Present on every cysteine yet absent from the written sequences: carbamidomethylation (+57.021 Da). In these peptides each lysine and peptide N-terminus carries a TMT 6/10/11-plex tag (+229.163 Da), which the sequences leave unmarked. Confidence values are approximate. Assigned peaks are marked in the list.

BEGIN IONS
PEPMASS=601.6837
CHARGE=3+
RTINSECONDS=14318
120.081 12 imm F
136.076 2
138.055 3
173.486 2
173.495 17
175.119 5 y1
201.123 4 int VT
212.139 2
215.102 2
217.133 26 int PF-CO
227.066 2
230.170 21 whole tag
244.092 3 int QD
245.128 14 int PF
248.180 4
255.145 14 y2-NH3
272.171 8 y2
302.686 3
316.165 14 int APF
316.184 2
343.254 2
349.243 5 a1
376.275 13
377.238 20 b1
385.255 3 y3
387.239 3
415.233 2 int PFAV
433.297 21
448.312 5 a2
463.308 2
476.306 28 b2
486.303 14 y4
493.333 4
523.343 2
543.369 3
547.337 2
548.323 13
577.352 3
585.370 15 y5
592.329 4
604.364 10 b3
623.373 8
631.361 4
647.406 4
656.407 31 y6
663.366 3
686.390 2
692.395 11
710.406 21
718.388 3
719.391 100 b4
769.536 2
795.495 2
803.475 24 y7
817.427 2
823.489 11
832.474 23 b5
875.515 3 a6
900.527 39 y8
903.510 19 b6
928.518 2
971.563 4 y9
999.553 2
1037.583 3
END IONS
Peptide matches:
  FVQDLAPFAVTLPR | 0.99
Formula: C83[13C]4H136N19[15N]O21 | Calculated mass: 1802.0293 Da | Share of listed intensity explained: 70% | Cleavages seen: 13 of 13 | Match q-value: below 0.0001 | Precursor neutral mass: 1802.029 Da | Order not fixed by the main ion series: none

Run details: Source species: Sus scrofa domesticus. Peptides were produced with trypsin as the protease. The instrument was Orbitrap Fusion, and the fragmentation method was HCD.